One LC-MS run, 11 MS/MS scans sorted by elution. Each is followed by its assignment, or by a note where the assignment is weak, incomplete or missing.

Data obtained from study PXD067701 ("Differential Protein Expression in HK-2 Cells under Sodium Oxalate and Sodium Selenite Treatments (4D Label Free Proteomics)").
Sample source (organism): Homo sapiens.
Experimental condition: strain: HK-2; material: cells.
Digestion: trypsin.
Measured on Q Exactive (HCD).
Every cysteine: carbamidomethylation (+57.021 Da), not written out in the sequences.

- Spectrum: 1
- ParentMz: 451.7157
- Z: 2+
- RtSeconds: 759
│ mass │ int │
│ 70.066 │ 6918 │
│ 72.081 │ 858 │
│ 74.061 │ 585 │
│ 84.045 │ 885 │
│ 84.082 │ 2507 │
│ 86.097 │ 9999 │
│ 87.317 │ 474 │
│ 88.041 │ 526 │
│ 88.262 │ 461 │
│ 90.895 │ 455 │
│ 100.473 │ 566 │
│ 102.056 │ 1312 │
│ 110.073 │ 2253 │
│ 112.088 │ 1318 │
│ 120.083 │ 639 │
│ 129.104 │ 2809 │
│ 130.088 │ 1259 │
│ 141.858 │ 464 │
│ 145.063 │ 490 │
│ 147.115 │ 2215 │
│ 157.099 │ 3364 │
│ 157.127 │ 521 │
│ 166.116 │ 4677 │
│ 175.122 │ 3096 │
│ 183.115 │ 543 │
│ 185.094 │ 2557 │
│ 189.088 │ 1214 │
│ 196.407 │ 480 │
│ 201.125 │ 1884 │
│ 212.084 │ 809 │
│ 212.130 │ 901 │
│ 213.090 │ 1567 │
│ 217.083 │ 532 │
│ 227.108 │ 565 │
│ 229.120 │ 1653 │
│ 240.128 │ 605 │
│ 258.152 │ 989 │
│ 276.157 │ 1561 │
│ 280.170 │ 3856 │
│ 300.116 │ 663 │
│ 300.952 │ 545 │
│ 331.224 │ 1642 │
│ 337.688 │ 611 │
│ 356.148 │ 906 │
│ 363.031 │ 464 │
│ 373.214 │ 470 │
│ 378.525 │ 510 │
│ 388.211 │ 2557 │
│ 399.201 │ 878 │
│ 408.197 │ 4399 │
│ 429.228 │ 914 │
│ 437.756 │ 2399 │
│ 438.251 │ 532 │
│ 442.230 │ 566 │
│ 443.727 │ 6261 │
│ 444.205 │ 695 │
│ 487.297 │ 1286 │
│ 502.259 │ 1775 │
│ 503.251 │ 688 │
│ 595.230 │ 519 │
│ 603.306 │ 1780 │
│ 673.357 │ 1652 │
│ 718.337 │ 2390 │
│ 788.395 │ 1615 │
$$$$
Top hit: SPDTPEEK [0.99]
Explained intensity: 37%
Order taken from the database: P5-E6
Peak assignments: imm P (70.066); imm T (74.061); imm E-H2O (84.045); imm K-NH3 (84.082); imm D (88.041); imm E (102.056); y1-H2O (129.104); y1-NH3 (130.088); y1 (147.115); a2 (157.099); b2 (185.094); y2-H2O (258.152); y2 (276.157); b3 (300.116); internal PEE (356.148); y7^2+ (408.197); y4 (502.259); y5 (603.306); y6 (718.337)

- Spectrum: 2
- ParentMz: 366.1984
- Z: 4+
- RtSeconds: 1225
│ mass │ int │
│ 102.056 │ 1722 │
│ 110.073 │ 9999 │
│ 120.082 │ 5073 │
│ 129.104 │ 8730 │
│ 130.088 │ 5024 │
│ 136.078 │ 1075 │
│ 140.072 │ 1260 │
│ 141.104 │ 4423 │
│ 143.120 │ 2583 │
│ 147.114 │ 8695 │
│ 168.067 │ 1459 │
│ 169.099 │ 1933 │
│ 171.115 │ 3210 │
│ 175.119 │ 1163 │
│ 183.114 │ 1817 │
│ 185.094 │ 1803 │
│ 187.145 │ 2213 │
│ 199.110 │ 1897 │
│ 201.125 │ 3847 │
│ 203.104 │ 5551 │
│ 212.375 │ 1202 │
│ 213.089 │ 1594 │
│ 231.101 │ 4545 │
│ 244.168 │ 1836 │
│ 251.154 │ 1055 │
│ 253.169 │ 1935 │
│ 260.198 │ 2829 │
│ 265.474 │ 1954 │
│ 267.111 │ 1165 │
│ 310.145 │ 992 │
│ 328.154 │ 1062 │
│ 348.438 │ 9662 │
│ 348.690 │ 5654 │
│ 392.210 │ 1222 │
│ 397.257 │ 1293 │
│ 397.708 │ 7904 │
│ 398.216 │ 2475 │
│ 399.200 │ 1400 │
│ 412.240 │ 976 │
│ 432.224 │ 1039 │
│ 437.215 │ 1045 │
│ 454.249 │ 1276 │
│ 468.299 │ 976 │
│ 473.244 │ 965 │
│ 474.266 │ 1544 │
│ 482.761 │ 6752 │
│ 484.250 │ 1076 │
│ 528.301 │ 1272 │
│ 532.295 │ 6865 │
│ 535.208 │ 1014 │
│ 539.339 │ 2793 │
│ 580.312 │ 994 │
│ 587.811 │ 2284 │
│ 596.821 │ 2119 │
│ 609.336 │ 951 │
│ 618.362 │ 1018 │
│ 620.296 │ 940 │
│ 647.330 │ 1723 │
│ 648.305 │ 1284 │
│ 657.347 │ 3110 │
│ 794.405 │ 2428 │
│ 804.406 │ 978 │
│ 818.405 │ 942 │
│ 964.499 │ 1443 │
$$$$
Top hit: APTEVGLHEMHIK [0.99]
Explained intensity: 71%
Order taken from the database: none
Peak assignments: imm E (102.056); imm H (110.073); y1-H2O (129.104); y1-NH3 (130.088); a2 (141.104); internal GL-CO (143.120); y1 (147.114); b2 (169.099); internal GL (171.115); internal PT (199.110); internal TE-CO (203.104); internal TE-H2O (213.089); internal TE (231.101); internal LH (251.154); y2 (260.198); y6^3+ (265.474); internal HE (267.111); internal PTE-H2O (310.145); internal PTE (328.154); y12^4+ (348.438); y12^4+ M+1 (348.690); y3 (397.257); y6^2+ (397.708); y10^3+ (398.216); y7^2+ (454.249); y8^2+ (482.761); y4 (528.301); y9^2+ (532.295); y10-H2O^2+ (587.811); y10^2+ (596.821); y5 (657.347); y6 (794.405)

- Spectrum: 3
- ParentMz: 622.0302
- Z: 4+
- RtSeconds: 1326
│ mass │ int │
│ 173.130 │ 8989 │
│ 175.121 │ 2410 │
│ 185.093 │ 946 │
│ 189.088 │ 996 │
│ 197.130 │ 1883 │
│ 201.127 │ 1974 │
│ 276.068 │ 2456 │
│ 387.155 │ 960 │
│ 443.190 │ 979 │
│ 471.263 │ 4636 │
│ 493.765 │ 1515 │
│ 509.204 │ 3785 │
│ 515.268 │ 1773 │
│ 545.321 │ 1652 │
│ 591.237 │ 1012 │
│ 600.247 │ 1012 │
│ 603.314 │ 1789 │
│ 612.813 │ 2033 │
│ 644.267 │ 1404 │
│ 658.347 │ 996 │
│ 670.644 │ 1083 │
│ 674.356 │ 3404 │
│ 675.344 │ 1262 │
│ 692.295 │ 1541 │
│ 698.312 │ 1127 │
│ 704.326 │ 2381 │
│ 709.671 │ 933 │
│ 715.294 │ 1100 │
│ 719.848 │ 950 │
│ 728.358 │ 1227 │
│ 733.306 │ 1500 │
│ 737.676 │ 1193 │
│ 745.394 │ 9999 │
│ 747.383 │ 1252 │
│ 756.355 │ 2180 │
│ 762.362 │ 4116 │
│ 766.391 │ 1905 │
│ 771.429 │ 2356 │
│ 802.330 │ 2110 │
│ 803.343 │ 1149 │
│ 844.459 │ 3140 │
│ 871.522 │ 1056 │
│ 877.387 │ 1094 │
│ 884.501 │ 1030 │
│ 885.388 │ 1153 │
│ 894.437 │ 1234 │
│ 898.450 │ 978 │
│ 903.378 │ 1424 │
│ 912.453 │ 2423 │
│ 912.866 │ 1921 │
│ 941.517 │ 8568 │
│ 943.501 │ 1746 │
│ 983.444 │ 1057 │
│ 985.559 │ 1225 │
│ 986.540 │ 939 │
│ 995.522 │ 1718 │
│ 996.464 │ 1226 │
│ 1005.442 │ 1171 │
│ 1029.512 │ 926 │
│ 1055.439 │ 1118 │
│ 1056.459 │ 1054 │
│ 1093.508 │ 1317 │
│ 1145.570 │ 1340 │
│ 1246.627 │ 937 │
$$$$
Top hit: DCVTWACHHWHTQYSNNIR [0.99]
Explained intensity: 14%
Order taken from the database: D1-C2, W5-A6, C7-H8, H9-Q13, Y14-I18
Peak assignments: y1 (175.121); b2 (276.068); b5-H2O (644.267); y15^3+ (670.644); y16^3+ (704.326); b6-H2O (715.294); y11-NH3^2+ (719.848); y11^2+ (728.358); b6 (733.306); y6 (766.391); y15-H2O^2+ (996.464)

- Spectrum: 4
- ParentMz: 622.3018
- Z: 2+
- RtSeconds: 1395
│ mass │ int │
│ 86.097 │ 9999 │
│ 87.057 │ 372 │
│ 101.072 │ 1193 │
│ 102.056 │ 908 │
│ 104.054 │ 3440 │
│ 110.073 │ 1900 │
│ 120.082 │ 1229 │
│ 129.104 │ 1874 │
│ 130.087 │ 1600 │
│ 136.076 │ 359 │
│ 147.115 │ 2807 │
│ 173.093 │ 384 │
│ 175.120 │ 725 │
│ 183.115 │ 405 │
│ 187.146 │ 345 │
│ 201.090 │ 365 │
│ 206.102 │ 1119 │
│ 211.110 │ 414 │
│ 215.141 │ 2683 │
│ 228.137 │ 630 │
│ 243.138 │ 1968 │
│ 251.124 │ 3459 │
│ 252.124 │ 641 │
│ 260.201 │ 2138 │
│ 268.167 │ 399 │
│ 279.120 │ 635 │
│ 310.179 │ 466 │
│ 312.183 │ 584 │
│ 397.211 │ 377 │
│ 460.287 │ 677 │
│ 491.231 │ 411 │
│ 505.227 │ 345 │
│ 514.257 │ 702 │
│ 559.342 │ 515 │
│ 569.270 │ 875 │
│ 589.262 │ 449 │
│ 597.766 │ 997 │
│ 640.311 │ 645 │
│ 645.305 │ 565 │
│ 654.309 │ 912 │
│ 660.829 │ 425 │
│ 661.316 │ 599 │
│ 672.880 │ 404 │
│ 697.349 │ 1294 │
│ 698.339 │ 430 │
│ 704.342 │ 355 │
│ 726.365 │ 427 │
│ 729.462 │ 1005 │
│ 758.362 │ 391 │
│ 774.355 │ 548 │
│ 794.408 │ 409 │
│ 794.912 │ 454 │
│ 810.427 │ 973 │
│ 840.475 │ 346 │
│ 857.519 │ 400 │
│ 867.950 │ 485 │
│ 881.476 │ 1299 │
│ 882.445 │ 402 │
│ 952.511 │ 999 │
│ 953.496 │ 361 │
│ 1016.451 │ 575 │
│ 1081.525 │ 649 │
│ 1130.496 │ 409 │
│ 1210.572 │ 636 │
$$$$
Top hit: INNQEMGFYK [0.99]
Explained intensity: 43%
Order taken from the database: N3-Q4, G7-F8
Peak assignments: imm L/I (86.097); imm N (87.057); imm Q (101.072); imm E (102.056); imm M (104.054); imm F (120.082); y1-H2O (129.104); y1-NH3 (130.087); imm Y (136.076); y1 (147.115); b2-NH3 (211.110); b2 (228.137); y2 (310.179); y4 (514.257); y5 (645.305); y6 (774.355); y8 (1016.451); y9 (1130.496)

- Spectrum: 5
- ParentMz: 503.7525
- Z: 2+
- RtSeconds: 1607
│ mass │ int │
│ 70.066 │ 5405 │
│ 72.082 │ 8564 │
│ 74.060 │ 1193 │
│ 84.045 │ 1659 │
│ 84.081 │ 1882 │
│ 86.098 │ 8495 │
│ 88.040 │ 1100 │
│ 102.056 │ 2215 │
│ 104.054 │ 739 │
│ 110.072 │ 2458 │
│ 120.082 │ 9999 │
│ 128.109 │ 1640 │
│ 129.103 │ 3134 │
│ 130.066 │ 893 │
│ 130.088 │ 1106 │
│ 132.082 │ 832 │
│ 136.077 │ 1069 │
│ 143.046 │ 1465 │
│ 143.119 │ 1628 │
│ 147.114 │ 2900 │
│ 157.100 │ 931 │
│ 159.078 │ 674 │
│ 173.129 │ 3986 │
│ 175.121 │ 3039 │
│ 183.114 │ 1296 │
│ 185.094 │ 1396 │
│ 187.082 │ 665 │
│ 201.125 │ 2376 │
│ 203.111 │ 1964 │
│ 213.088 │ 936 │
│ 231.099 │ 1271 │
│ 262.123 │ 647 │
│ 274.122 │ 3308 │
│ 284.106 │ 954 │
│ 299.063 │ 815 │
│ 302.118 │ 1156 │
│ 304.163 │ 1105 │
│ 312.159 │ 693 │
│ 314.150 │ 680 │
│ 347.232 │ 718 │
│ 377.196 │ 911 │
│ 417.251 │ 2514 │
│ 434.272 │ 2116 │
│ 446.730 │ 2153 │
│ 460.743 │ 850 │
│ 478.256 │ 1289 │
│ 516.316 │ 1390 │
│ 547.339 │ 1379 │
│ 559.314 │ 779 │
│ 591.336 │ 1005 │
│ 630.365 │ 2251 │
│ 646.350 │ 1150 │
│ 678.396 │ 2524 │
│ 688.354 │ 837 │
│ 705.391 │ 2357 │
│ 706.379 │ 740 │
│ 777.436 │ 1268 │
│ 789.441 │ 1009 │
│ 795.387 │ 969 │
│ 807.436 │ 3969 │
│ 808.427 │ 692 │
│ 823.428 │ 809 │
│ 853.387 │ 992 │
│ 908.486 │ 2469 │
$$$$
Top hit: DWNLTTEK [0.85]; something else [0.15]
Explained intensity: 29%
Order taken from the database: D1-W2, T6-E7
Peak assignments: imm T (74.060); imm E-H2O (84.045); imm K-NH3 (84.081); imm L/I (86.098); a1 (88.040); imm E (102.056); y1-H2O (129.103); y1-NH3 (130.088); y1 (147.114); a2 (274.122); b2-H2O (284.106); b2 (302.118); y3 (377.196); y4 (478.256); y5 (591.336); y6-NH3 (688.354); y6 (705.391)

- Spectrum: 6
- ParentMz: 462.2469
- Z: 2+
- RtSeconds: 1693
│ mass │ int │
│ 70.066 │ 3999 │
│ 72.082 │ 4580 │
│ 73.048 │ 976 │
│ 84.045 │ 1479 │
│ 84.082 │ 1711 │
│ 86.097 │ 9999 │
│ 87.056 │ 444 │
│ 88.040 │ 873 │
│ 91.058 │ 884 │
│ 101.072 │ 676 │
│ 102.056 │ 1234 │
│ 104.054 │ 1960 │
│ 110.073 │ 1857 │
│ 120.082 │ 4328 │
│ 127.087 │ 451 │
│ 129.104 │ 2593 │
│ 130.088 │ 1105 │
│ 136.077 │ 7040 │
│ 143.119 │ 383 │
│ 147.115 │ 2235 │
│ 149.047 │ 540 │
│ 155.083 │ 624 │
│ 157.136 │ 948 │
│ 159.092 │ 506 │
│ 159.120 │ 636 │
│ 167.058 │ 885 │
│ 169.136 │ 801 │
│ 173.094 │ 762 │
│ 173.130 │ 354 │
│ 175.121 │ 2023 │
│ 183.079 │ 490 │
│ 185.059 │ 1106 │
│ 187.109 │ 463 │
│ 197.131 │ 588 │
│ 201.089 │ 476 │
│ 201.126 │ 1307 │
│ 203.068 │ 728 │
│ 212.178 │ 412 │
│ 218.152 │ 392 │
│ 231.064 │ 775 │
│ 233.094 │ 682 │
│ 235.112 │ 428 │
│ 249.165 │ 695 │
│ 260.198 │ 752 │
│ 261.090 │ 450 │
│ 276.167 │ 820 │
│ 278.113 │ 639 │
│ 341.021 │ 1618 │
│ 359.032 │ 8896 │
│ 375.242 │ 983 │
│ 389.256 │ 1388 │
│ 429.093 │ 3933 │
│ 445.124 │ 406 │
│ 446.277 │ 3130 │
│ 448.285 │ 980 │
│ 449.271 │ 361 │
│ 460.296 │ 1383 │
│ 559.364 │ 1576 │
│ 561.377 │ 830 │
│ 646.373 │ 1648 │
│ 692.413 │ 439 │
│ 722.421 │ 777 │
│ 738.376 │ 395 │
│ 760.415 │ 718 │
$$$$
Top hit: YNWAITR [0.90]
Explained intensity: 28%
Order taken from the database: none
Peak assignments: imm L/I (86.097); imm N (87.056); imm Y (136.077); imm W (159.092); y1 (175.121); b2-NH3 (261.090); y2 (276.167); b2 (278.113); y3 (389.256); y4 (460.296); y5 (646.373); y6 (760.415)

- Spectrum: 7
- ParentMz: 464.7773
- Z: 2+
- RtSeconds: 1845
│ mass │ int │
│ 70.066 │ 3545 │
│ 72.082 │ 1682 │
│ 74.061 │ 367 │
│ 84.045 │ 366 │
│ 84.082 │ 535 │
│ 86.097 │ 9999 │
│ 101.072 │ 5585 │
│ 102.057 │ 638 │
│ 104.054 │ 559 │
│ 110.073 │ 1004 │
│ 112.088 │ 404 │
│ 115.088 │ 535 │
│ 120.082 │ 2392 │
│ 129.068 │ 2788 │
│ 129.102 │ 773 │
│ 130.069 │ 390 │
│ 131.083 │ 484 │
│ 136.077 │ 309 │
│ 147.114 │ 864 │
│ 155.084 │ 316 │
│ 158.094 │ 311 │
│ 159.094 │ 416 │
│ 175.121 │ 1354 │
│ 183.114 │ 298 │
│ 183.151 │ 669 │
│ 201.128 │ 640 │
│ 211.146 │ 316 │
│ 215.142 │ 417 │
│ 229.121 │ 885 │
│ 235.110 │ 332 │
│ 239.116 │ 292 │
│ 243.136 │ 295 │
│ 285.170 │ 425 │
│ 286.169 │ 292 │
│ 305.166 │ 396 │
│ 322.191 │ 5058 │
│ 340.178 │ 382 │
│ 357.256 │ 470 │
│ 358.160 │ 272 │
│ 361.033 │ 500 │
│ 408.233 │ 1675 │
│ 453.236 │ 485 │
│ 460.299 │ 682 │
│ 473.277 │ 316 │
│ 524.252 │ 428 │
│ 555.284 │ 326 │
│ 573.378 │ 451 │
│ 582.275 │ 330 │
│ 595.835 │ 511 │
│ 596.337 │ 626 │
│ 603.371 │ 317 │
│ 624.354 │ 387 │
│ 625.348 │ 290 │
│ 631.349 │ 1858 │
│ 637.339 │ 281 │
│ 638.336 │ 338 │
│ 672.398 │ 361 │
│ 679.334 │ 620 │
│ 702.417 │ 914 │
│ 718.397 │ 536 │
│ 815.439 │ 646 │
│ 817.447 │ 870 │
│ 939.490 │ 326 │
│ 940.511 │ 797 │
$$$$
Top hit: LPDTILEK [0.30]; something else [0.70]
Peak assignments: imm P (70.066); imm T (74.061); imm E-H2O (84.045); imm K-NH3 (84.082); imm L/I (86.097); y1-H2O (129.102); y1 (147.114); a2 (183.151); b2 (211.146); y7^2+ (408.233); y5 (603.371); y6 (718.397); y7 (815.439)

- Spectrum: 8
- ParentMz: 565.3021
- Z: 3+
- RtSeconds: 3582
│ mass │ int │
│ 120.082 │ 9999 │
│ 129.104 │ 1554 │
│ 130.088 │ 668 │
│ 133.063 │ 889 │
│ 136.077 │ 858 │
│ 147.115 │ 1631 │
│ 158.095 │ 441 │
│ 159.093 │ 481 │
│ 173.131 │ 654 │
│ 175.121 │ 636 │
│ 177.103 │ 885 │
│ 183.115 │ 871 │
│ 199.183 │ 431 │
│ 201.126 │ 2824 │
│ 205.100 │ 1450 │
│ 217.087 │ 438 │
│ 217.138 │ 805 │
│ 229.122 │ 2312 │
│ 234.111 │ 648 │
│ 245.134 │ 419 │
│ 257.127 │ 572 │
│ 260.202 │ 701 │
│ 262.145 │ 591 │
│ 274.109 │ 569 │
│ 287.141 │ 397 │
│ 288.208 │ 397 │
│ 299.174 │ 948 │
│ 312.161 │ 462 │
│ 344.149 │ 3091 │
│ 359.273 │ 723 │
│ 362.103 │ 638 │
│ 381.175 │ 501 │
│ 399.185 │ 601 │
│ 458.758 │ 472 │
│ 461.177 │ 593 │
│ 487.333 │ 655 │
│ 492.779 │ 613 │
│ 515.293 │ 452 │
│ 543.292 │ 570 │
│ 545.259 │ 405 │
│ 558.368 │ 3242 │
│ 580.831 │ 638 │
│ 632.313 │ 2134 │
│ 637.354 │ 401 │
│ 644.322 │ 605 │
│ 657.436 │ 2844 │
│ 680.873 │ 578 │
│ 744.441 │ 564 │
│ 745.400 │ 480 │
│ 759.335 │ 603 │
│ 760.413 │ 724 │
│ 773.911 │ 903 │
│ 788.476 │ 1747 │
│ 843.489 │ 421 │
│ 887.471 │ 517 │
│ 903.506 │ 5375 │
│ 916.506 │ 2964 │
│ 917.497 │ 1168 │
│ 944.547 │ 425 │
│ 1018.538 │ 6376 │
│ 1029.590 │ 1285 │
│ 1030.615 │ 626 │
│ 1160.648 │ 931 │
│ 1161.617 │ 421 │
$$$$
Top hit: FGESIMIGVKPCIDK [0.99]
Explained intensity: 36%
Order taken from the database: G8-V9, P11-I13
Peak assignments: imm F (120.082); y1-H2O (129.104); y1-NH3 (130.088); y1 (147.115); a2 (177.103); b2 (205.100); y2 (262.145); internal GES (274.109); y8^2+ (458.758); y9^2+ (515.293); y5 (632.313); y11^2+ (637.354); y12^2+ (680.873); y13^2+ (745.400); y6 (760.413); y14^2+ (773.911); y8 (916.506); y9 (1029.590); y10 (1160.648)

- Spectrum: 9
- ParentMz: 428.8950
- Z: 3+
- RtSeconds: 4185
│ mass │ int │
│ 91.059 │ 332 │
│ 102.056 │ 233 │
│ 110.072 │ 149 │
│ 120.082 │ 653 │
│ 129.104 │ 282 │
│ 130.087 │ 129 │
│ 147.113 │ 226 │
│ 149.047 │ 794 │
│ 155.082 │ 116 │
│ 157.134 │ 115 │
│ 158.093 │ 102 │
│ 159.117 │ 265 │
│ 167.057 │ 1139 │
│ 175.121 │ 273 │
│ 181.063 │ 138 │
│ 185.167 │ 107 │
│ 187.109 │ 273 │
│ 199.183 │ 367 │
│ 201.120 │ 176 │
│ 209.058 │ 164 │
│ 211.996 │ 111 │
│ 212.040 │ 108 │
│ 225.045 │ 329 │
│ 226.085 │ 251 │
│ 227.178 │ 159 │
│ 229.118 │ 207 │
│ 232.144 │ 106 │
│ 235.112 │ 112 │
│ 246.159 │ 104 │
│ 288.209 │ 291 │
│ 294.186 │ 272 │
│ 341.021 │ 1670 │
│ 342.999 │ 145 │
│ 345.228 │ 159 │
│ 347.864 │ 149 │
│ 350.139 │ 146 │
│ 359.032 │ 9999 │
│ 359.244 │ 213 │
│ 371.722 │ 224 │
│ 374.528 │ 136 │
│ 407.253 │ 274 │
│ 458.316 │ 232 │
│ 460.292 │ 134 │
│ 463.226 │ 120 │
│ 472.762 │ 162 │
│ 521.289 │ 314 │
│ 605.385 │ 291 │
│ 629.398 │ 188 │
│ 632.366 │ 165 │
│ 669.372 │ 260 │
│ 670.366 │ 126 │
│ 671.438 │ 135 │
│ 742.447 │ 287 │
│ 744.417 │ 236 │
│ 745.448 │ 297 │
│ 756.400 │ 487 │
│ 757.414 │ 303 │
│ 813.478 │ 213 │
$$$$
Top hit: ENPMAHFLLGR [0.90]
Explained intensity: 16%
Order taken from the database: E1-N2
Peak assignments: a1 (102.056); imm H (110.072); imm F (120.082); y1-NH3 (158.093); y1 (175.121); b2-H2O (226.085); y2 (232.144); y3 (345.228); y9^3+ (347.864); y6^2+ (371.722); y7^2+ (407.253); y4 (458.316); y8^2+ (472.762); y9^2+ (521.289); y5 (605.385); y6 (742.447); y7 (813.478)

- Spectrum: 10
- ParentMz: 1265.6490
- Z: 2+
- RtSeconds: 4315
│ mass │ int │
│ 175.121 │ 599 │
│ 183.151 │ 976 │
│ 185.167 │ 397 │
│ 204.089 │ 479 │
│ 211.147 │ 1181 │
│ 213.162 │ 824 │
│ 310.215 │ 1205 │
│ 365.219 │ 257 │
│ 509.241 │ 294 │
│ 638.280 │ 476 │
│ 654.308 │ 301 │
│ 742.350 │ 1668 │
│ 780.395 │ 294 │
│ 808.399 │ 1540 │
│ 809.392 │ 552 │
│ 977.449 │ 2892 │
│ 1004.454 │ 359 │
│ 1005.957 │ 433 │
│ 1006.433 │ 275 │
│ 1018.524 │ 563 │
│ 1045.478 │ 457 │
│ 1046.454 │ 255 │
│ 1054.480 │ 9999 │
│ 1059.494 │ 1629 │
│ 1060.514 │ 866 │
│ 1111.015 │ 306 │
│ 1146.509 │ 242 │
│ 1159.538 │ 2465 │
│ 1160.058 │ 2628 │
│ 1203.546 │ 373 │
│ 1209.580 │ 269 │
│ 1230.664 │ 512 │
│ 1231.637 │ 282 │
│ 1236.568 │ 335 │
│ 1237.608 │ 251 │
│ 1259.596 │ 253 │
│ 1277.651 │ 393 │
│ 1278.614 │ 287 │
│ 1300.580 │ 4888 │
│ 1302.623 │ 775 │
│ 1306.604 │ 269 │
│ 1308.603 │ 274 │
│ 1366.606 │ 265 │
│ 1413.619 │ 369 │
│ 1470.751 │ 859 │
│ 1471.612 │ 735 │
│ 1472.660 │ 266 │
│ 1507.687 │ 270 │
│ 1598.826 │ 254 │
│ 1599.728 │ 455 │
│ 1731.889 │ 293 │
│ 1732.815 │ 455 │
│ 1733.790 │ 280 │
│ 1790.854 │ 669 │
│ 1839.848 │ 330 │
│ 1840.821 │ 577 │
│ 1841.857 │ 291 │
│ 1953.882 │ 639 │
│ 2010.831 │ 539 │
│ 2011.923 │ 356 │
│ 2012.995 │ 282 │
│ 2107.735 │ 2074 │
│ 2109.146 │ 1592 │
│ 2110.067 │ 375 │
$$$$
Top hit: IVPLPGP(+15.99)P(+15.99)GAEGLPGSP(+15.99)GFP(+15.99)GPQGDR [0.70]; something else [0.30]
Peak assignments: y1 (175.121); a2 (185.167); b2 (213.162); b3 (310.215); internal PLPG (365.219); y7 (742.350); y20^2+ (977.449); y21^2+ (1005.957); y22-H2O^2+ (1045.478); y22^2+ (1054.480); y10 (1059.494); y23^2+ (1111.015); y11 (1146.509); y24^2+ (1159.538); y12 (1203.546); b13 (1230.664); y13 (1300.580); y16 (1599.728); y19 (1840.821); y20 (1953.882)

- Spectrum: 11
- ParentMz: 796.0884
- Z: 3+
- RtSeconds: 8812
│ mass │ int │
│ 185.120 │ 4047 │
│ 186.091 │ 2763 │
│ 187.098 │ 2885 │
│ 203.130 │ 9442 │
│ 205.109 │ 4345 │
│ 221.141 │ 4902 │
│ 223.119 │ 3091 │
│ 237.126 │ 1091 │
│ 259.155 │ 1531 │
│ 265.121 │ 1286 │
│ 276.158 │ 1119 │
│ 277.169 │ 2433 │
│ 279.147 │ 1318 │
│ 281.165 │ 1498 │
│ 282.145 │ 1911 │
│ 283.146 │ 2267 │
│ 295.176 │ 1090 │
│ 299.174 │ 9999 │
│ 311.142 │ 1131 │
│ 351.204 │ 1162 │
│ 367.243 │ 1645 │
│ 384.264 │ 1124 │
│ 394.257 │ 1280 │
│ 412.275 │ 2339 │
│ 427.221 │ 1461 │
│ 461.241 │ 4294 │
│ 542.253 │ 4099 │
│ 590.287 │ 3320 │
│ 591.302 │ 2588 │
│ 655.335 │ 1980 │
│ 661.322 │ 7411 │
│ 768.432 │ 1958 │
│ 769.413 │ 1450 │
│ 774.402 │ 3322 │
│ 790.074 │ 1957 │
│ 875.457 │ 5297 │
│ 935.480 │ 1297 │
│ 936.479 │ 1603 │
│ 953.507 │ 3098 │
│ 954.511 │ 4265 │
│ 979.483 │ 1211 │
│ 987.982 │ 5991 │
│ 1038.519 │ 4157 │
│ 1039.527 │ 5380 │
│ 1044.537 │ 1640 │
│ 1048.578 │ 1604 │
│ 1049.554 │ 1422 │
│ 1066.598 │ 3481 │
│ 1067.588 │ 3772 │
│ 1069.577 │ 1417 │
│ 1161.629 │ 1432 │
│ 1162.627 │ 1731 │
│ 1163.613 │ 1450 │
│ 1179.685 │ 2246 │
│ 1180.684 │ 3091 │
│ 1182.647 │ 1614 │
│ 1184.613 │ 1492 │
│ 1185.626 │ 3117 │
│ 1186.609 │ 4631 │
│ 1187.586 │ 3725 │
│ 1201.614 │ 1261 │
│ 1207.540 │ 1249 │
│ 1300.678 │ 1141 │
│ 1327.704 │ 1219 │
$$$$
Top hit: no confident match